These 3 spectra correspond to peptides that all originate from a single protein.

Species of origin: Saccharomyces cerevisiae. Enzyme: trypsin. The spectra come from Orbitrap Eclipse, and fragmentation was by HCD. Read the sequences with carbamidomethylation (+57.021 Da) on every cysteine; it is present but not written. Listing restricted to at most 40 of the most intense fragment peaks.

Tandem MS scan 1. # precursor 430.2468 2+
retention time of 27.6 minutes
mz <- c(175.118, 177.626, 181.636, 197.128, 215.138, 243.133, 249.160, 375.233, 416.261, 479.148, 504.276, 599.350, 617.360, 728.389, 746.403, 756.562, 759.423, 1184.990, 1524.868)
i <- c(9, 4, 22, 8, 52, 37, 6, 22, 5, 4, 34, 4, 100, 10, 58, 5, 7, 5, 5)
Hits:
1. IEIEISR | almost certain, 99%
Ions assigned:
mz,ion
617.360,y5
746.403,y6
215.138,a2
243.133,b2
504.276,y4
375.233,y3
728.389,y6-H2O
175.118,y1
599.350,y5-H2O

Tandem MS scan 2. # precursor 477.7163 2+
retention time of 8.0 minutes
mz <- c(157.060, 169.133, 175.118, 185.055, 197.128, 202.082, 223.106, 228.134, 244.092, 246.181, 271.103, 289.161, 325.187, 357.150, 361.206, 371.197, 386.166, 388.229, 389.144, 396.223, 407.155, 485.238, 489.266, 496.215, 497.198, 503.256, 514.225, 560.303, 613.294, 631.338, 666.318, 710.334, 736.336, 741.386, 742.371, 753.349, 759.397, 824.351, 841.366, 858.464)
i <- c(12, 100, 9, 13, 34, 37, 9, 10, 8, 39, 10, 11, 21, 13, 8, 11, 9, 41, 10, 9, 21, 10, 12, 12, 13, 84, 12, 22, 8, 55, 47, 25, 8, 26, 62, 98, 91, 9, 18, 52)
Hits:
1. SNSYDVNR | almost certain, 99%
Ions assigned:
mz,ion
753.349,y6
503.256,y4
666.318,y5
388.229,y3
202.082,b2
185.055,b2-NH3
289.161,y2
271.103,b3-H2O
175.118,y1

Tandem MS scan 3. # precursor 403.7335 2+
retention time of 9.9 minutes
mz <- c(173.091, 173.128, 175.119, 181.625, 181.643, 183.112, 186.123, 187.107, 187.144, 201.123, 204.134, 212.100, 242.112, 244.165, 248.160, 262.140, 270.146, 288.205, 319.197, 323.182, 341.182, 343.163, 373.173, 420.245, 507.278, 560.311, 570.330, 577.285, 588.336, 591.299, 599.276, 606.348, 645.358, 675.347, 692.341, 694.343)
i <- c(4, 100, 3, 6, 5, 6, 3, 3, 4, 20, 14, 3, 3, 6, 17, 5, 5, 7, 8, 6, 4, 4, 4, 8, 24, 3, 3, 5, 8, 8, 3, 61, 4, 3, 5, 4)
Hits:
1. SIVSTATK | almost certain, 99%
Ions assigned:
mz,ion
173.128,a2
606.348,y6
507.278,y5
201.123,b2
248.160,y2
420.245,y4
319.197,y3
588.336,y6-H2O
183.112,b2-H2O
173.091,int TA
187.107,int VS

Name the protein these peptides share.
Serine/threonine-protein kinase VPS15 (VPS15, P22219).

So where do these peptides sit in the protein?
SNSYDVNR (251-258), IEIEISR (382-388), SIVSTATK (435-442).

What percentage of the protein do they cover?
The sequence coverage is 23 of 1454 residues, equal to 2%.